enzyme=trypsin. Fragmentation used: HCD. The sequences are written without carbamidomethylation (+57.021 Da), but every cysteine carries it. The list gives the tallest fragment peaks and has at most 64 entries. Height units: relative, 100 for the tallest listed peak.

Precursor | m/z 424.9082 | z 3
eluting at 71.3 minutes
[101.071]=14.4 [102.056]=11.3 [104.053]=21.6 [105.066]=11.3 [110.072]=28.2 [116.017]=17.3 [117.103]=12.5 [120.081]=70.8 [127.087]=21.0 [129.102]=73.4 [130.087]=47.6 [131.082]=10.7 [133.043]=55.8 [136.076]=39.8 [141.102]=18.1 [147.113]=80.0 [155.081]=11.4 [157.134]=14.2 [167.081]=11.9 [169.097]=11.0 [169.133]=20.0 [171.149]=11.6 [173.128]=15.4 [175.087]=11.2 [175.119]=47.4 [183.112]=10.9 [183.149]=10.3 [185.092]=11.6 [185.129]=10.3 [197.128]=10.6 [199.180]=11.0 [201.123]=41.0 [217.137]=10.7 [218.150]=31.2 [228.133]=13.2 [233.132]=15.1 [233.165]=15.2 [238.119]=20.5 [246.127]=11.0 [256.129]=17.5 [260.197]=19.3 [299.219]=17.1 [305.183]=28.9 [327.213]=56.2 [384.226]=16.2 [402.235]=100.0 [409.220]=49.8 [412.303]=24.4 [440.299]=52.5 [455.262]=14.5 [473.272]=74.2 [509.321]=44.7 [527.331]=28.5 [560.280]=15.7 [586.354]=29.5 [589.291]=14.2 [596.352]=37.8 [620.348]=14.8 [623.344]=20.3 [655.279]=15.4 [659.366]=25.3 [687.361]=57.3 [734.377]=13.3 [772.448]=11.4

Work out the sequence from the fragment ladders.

Given a precursor m/z of 424.9082 and a charge of 3+, the neutral mass equals 1271.703 Da.

y series | from C-terminus | start H2O + H+ (19.018):
y1 147.113: +128.095 = K
y2 218.150: +71.037 = A
y3 305.183: +87.033 = S
y4 402.235: +97.052 = P
y5 473.272: +71.037 = A
y6 586.354: +113.082 = L/I
Mass difference, last y ion to MH+: 686.36 = a gap that this step does not resolve

b ladder (N-terminus first), start = proton (1.007):
b(n) 327.213: +326.206 = a gap that this step does not resolve
b(n) 440.299: +113.086 = L/I
b(n) 527.331: +87.032 = S
b(n) 687.361: +160.030 = C(+57.02)

Result: <326.206>LSCLAPSAK, incomplete where a mass is shown. I and L are not distinguished.

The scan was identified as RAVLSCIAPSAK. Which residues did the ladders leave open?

- RAV: calculated 326.207, observed 326.206
The peptide's calculated mass is 1271.702 Da.

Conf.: 0.99
Fragment annotation:
129.10  y1-H2O
130.09  y1-NH3
133.04  imm C(cam)
141.10  int(AP-CO)
147.11  y1
157.13  int(IA-CO)
167.08  int(PS-H2O)
169.10  int(AP)
185.09  int(PS)
185.13  int(IA)
201.12  y2-NH3
218.15  y2
228.13  y5-H2O 2+
238.12  int(APS-H2O)
256.13  int(APS)
299.22  a3
305.18  y3
327.21  b3
384.23  y4-H2O
402.24  y4
412.30  a4
440.30  b4
455.26  y5-H2O
473.27  y5
509.32  b5-H2O
527.33  b5
586.35  y6
659.37  a6
687.36  b6